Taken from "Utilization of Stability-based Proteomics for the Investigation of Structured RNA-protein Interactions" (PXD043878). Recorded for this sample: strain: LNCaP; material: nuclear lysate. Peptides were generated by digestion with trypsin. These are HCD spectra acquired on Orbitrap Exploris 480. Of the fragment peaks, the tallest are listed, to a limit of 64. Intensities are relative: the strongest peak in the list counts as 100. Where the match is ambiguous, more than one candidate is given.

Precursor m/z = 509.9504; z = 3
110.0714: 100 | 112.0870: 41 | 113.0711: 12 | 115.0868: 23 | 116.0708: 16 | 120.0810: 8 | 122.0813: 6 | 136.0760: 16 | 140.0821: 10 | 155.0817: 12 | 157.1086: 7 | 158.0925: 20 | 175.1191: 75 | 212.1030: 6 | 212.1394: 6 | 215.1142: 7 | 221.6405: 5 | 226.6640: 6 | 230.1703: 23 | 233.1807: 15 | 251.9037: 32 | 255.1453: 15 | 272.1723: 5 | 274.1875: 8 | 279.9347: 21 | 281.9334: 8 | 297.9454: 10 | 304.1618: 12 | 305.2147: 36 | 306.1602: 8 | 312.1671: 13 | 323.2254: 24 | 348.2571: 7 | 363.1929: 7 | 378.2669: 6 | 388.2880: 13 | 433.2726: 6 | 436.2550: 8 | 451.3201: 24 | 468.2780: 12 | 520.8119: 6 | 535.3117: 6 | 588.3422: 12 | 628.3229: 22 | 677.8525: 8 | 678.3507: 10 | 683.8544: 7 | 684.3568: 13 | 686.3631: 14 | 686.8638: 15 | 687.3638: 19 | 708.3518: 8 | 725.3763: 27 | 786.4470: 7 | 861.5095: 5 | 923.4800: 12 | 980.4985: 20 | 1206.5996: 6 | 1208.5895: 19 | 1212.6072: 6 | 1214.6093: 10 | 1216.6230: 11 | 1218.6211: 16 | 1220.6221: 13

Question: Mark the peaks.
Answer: y1 175.1191 | y2 272.1723 | y6 628.3229 | y7 725.3763 | y7 2+ 363.1929 | y9 923.4800 | y10 980.4985 | y1-H2O 157.1086 | y1-NH3 158.0925 | y2-NH3 255.1453 | y3-NH3 312.1671 | y7-NH3 708.3518 | b3-NH3 588.3422 | b5-NH3 786.4470 | Imm-R-NH3 112.0870 | intact tag 305.2147

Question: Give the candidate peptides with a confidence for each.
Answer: (+304.21)-SRGPTPPAMGPR
Posterior probability: 0.99

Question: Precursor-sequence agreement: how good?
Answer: -1.2 ppm, based on a calculated m/z of 509.9510.

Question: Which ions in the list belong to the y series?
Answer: y1, y2, y6, y7, y9 and y10.

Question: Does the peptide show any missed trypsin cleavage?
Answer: Yes: after R2 (1 in all).